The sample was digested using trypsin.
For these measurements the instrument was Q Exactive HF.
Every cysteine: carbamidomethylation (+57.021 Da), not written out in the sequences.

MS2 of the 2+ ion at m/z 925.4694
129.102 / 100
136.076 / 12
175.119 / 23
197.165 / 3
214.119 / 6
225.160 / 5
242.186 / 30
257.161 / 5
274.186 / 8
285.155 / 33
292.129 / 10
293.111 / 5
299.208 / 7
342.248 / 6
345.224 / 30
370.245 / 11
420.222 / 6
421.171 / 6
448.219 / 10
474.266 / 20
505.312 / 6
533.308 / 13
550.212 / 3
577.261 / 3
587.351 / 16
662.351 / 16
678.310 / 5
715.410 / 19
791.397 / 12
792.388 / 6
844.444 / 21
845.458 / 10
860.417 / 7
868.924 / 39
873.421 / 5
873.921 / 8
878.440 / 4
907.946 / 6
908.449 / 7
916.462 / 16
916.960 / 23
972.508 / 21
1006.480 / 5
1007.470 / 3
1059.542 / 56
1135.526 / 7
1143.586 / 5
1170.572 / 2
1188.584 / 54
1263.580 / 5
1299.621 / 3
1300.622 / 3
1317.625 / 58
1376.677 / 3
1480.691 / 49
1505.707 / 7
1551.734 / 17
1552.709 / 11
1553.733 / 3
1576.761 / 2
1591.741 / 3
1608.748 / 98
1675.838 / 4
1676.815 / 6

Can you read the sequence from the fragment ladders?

The neutral mass calculated from the precursor m/z 925.4694 and charge 2+ is 1848.924 Da.

y ladder, read from the C-terminal end, beginning with water plus a proton (19.018):
y1 175.119: +156.101 = R
y2 274.186: +99.067 = V
y3 345.224: +71.038 = A
y4 474.266: +129.042 = E
y5 587.351: +113.085 = L/I
y6 715.410: +128.059 = Q
y7 844.444: +129.034 = E
y8 972.508: +128.064 = Q
y9 1059.542: +87.034 = S
y10 1188.584: +129.042 = E
y11 1317.625: +129.041 = E
y12 1480.691: +163.066 = Y
y13 1551.734: +71.043 = A
y14 1608.748: +57.014 = G
Spacing between the final y ion and MH+: 241.18 = a gap (could be K + L/I, in either order)

For the b series, read from the N-terminus and start from a proton (1.007):
b2 242.186: +241.179 = a gap (could be K + L/I, in either order)
b3 299.208: +57.022 = G
b4 370.245: +71.037 = A
b5 533.308: +163.063 = Y
b6 662.351: +129.043 = E
b7 791.397: +129.046 = E
b9 1006.480: +215.083 = a gap (could be N + T, or Q + S, in either order)
b10 1135.526: +129.046 = E
b11 1263.580: +128.054 = Q
b12 1376.677: +113.097 = L/I
b13 1505.707: +129.030 = E
b14 1576.761: +71.054 = A
From the last b ion to the whole peptide (MH+, less water): 255.16 = a gap (could be R + V, in either order)

Putting the steps together: [gap 241.179]GAYEESQEQLEAVR. This is not a full sequence. Any L could be I.

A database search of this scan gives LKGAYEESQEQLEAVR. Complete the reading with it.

- LK: calculated 241.179, observed 241.179
The peptide's calculated mass is 1848.922 Da.

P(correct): 0.99
Ion assignments:
mz,ion
175.119,y1+
274.186,y2+
345.224,y3+
474.266,y4+
587.351,y5+
715.410,y6+
844.444,y7+
972.508,y8+
1059.542,y9+
1188.584,y10+
1317.625,y11+
1480.691,y12+
1551.734,y13+
1608.748,y14+
868.924,y15++
242.186,b2+
299.208,b3+
370.245,b4+
533.308,b5+
662.351,b6+
791.397,b7+
1006.480,b9+
1135.526,b10+
1263.580,b11+
1376.677,b12+
1505.707,b13+
1576.761,b14+
257.161,y2-NH3+
1170.572,y10-H2O+
1299.621,y11-H2O+
225.160,b2-NH3+
860.417,b8-H2O+
342.248,a4+
505.312,a5+
916.462,precursor-H2O++
916.960,precursor-NH3++
292.129,GAY internal
293.111,YE internal
420.222,KGAY internal
421.171,GAYE internal
136.076,imm. Y
1300.622,y11-H2O+ 13C